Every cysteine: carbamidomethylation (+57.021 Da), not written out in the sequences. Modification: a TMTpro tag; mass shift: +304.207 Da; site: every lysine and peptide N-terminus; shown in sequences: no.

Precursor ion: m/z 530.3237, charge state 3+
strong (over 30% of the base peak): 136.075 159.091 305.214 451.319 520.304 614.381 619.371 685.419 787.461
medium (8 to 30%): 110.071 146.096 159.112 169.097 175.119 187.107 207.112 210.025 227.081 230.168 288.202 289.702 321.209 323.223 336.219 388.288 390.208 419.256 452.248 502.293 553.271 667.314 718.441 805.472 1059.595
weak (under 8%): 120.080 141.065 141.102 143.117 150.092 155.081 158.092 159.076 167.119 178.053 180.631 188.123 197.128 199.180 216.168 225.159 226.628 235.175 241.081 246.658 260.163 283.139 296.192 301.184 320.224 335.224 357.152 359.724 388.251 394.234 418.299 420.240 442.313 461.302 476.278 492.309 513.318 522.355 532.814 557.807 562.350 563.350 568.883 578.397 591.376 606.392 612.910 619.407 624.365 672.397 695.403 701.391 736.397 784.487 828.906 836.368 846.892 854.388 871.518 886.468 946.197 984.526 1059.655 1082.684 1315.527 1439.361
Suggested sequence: NTVVSVAYK
P(correct): 0.99
Competing matches: none
Formula: C60[13C]14H123N13[15N]4O20; Error: +0.7 ppm; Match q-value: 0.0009; Precursor neutral mass: 1587.949 Da; Order taken from the database: none
Identified fragments: {"Y immonium": 136.075, "VS-CO internal": 159.112, "VS-H2O internal": 169.097, "VS internal": 187.107, "tag ion": 305.214, "b1": 419.256, "y1": 451.319, "a2": 492.309, "b2-H2O": 502.293, "b2": 520.304, "a3": 591.376, "y2": 614.381, "b3": 619.371, "y3": 685.419, "b4": 718.441, "y4": 784.487, "b5-H2O": 787.461, "b5": 805.472, "y5": 871.518}

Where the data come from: Digestion: trypsin. Source instrument: Orbitrap Exploris 480. Fragments with a clear isotope pattern were recalculated as singly charged ions.